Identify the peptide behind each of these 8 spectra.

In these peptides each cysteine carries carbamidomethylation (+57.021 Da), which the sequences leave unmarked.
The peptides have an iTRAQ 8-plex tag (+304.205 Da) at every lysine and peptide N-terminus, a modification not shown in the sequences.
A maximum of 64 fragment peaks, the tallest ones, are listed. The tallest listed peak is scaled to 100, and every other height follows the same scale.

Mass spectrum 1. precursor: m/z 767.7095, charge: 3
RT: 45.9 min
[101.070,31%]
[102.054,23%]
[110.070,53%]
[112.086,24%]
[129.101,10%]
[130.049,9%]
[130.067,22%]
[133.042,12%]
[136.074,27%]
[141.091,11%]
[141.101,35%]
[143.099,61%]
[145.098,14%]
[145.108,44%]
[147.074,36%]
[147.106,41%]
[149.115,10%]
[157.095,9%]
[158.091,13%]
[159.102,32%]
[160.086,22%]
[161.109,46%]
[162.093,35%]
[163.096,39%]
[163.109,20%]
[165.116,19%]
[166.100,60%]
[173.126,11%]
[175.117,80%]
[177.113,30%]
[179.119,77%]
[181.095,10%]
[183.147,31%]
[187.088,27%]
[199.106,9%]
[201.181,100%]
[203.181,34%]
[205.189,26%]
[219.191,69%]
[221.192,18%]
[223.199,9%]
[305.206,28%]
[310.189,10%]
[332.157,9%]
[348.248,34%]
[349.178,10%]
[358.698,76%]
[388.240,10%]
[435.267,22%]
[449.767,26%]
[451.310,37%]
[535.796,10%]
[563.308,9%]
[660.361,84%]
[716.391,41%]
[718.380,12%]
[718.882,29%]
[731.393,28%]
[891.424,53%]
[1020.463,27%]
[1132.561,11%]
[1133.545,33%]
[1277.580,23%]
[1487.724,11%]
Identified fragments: 175.12: y1, 349.18: y3, 563.31: y5, 660.36: y6, 731.39: y7, 891.42: y8, 1020.46: y9, 1133.55: y10, 1487.72: y14, 158.09: y1-NH3, 716.39: b4-H3PO4, 358.70: b4-H3PO4++, 535.80: b8-H3PO4++, 102.05: immonium E, 112.09: immonium R-NH3, 133.04: immonium C(cam), 305.21: intact tag
Possible sequences:
1) GRES[+79.9663]PIGSLECAPTLSSR (high, 99%)
Theoretical neutral mass: 2300.1139 Da | Share of listed intensity explained: 29% | Source protein: Neuralized-like protein 2 (Dmel\CG3894, Q9W112) | Taxon: Drosophila melanogaster

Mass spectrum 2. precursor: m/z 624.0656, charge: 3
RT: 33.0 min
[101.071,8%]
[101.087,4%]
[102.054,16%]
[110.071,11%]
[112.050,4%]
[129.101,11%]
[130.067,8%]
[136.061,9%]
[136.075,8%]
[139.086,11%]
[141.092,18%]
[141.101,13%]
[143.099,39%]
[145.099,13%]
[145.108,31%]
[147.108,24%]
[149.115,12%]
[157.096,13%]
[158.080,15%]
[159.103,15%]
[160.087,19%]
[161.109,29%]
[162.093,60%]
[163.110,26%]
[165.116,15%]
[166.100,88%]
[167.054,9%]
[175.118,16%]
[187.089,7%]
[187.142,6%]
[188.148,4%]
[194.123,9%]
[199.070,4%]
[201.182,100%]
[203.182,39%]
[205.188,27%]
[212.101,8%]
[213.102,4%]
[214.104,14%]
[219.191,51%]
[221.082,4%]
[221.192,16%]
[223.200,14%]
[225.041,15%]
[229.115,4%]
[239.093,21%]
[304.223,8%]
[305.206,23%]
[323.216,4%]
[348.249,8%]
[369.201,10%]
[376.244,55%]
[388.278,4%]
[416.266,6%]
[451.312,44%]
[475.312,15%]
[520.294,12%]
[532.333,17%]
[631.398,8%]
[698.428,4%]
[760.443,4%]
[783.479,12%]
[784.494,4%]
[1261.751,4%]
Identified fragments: 451.31: y1, 698.43: y7++, 376.24: b1, 475.31: b2, 532.33: b3, 631.40: b4, 760.44: b5, 348.25: a1, 102.05: immonium E, 305.21: intact tag
Possible sequences:
1) AVGVELNKK (fairly high, 90%)
Theoretical neutral mass: 1869.1816 Da | Share of listed intensity explained: 17% | Source protein: Glutathione S-transferase D1 (GstD1, P20432) | Taxon: Drosophila melanogaster

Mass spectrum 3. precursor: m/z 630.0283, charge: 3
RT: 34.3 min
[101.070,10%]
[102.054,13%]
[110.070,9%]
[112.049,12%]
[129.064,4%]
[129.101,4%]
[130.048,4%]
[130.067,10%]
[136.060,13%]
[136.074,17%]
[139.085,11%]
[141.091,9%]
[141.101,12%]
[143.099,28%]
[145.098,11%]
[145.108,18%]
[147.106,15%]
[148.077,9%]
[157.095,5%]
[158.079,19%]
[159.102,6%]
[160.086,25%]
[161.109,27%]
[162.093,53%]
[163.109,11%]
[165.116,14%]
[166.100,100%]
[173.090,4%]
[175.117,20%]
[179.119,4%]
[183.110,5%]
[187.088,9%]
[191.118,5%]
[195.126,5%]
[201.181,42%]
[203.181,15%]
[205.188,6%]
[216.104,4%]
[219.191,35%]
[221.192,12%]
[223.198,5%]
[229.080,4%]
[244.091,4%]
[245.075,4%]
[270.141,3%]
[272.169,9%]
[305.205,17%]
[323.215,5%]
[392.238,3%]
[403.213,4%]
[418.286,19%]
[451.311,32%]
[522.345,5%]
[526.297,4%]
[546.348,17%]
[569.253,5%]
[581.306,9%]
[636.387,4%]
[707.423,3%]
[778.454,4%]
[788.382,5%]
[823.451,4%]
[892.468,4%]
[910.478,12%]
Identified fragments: 451.31: y1, 522.35: y2, 636.39: y3, 707.42: y4, 778.45: y5, 418.29: b1, 546.35: b2, 823.45: b5, 910.48: b6, 892.47: b6-H2O, 101.07: immonium Q, 136.07: immonium Y, 305.21: intact tag
Possible sequences:
1) IQYGGSVTAANAK (fairly high, 90%)
Theoretical neutral mass: 1887.0675 Da | Share of listed intensity explained: 18% | Source protein: Triosephosphate isomerase (Tpi, P29613) | Taxon: Drosophila melanogaster

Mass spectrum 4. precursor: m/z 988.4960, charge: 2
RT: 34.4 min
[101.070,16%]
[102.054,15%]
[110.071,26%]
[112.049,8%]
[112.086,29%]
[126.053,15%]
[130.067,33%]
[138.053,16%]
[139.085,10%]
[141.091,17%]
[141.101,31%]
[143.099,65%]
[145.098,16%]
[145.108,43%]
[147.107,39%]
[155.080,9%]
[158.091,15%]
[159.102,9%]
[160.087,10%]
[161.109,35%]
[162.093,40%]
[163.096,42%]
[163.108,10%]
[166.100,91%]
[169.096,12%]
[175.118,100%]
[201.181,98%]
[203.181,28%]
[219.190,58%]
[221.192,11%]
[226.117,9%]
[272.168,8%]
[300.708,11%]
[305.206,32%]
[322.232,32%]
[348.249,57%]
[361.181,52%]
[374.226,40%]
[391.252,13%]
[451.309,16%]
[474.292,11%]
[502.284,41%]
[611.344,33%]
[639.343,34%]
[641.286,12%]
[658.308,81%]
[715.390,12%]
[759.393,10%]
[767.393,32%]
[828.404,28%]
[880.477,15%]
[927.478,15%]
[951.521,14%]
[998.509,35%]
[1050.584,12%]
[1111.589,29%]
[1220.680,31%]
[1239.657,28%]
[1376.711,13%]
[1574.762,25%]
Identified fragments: 175.12: y1, 361.18: y3, 658.31: y6, 927.48: y9, 998.51: y10, 1111.59: y11, 1239.66: y12, 1376.71: y13, 158.09: y1-NH3, 641.29: y6-NH3, 502.28: b2-H3PO4, 639.34: b3-H3PO4, 767.39: b4-H3PO4, 880.48: b5-H3PO4, 951.52: b6-H3PO4, 1050.58: b7-H3PO4, 1220.68: b9-H3PO4, 828.40: b13-NH3++, 101.07: immonium Q, 102.05: immonium E, 110.07: immonium H, 112.09: immonium R-NH3
Possible sequences:
1) S[+79.9663]QHQLAVAVPAEGER (high, 99%)
Theoretical neutral mass: 1974.9831 Da | Share of listed intensity explained: 39%

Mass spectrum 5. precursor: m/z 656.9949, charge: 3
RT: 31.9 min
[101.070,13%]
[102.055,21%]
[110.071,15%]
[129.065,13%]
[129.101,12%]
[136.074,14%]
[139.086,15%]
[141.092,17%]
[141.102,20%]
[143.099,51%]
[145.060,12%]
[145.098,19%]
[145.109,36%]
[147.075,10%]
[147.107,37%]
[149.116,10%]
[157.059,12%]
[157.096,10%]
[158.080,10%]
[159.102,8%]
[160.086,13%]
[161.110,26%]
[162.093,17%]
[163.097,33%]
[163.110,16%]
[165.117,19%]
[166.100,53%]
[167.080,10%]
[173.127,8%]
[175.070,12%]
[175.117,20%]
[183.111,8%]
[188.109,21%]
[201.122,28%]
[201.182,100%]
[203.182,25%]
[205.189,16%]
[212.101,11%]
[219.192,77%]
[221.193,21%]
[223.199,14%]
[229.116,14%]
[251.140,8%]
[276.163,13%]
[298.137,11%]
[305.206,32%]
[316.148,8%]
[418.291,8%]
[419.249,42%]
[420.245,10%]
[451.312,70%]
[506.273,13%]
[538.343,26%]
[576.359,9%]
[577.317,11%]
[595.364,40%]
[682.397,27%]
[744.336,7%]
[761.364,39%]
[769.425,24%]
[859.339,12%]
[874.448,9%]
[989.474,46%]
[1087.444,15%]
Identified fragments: 451.31: y1, 538.34: y2, 595.36: y3, 682.40: y4, 769.43: y5, 419.25: b1, 577.32: b3, 859.34: b5, 1087.44: b7, 761.36: b5-H3PO4, 874.45: b6-H3PO4, 989.47: b7-H3PO4, 298.14: internal DLS-H2O, 316.15: internal DLS, 305.21: intact tag
Possible sequences:
1) NSAS[+79.9663]DLDLSSGSK (high, 99%)
Theoretical neutral mass: 1967.9662 Da | Share of listed intensity explained: 30%

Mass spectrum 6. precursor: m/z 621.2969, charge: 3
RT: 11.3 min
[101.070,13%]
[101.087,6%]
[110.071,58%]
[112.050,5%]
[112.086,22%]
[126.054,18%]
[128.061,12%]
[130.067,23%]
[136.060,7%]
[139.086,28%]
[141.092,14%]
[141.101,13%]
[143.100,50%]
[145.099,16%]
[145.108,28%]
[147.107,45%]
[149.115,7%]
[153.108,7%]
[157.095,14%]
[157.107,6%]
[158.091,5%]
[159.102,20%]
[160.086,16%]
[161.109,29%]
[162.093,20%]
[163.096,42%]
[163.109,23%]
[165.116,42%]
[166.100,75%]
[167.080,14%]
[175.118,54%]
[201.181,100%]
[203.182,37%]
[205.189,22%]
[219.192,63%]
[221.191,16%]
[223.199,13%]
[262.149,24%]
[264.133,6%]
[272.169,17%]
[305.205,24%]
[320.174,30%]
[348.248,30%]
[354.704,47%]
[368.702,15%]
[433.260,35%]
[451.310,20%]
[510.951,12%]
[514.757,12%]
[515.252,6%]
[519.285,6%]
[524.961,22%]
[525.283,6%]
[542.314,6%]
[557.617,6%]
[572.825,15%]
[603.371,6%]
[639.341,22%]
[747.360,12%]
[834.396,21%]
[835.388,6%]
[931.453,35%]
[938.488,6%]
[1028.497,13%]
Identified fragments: 175.12: y1, 747.36: y8, 931.45: y10, 834.40: b4, 1028.50: b6, 514.76: b6++, 157.11: y1-H2O, 158.09: y1-NH3, 639.34: b3-H3PO4, 320.17: b3-H3PO4++, 368.70: b4-H3PO4++, 835.39: b14-H2O++, 101.07: immonium Q, 110.07: immonium H, 112.09: immonium R-NH3
Possible sequences:
1) QHS[+79.9663]PPPSGGSVGSQR (fairly high, 90%)
Theoretical neutral mass: 1860.8786 Da | Share of listed intensity explained: 23% | Source protein: LD35927p (Dmel\CG2258, Q9W3K6) | Taxon: Drosophila melanogaster

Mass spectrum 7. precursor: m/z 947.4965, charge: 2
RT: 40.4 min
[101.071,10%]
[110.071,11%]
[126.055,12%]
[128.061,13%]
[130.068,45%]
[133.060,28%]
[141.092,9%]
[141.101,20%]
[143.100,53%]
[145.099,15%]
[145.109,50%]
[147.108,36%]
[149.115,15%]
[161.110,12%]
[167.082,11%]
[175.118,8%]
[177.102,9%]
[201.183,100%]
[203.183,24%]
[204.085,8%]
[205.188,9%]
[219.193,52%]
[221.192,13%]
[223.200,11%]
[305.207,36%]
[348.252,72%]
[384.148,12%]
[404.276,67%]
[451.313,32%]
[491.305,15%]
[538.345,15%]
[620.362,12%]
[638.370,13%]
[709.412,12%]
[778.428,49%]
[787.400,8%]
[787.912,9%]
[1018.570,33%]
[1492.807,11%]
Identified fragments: 451.31: y1, 538.35: y2, 1018.57: y7, 404.28: b1, 491.31: b2, 638.37: b3, 709.41: b4, 620.36: b3-H2O, 778.43: b5-H3PO4, 305.21: intact tag
Possible sequences:
1) VSFAS[+79.9663]PPNATSK (high, 99%)
Theoretical neutral mass: 1892.9859 Da | Share of listed intensity explained: 29% | Source protein: Secretory 16, isoform I (Sec16, X2JEM2) | Taxon: Drosophila melanogaster

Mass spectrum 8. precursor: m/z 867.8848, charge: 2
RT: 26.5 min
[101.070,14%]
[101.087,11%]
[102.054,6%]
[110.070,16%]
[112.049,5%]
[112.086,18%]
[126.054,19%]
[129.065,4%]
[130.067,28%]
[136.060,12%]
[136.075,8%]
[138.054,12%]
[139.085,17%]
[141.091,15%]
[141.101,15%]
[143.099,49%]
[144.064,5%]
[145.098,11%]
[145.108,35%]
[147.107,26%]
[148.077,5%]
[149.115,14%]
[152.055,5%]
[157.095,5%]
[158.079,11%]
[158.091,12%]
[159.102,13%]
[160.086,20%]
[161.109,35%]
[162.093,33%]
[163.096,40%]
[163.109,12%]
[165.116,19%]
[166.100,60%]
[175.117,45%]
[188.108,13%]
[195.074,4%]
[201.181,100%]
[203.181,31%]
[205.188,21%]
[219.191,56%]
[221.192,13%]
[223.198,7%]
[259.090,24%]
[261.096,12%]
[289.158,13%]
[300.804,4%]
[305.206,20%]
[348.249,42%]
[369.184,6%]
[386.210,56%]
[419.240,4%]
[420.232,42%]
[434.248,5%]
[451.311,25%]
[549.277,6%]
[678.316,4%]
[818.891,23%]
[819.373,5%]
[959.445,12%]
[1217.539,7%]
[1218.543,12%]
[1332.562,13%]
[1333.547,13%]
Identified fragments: 175.12: y1, 289.16: y3, 386.21: y4, 420.23: b1, 549.28: b2, 678.32: b3, 158.09: y1-NH3, 369.18: y4-NH3, 1217.54: y12-H3PO4, 818.89: parent-H3PO4++, 102.05: immonium E, 112.09: immonium R-NH3, 136.08: immonium Y, 305.21: intact tag
Possible sequences:
1) DEEGGINYS[+79.9663]PGGR (high, 99%)
Theoretical neutral mass: 1733.7565 Da | Share of listed intensity explained: 21% | Source protein: La-related protein Larp4B (Larp4B, Q9I7T7) | Taxon: Drosophila melanogaster

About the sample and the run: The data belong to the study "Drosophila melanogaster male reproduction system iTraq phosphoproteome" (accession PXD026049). The sample was sourced from Drosophila melanogaster. Male reproductive systems (testis, accessory gland, ejaculatory duct and bulb) dissected; proteins extracted, digested, iTRAQ-labelled, phosphopeptides enriched with TiO2; LC-MS/MS on Q Exactive HF. Protease: trypsin. Mass spectrometer: Q Exactive HF. Fragmentation method: HCD.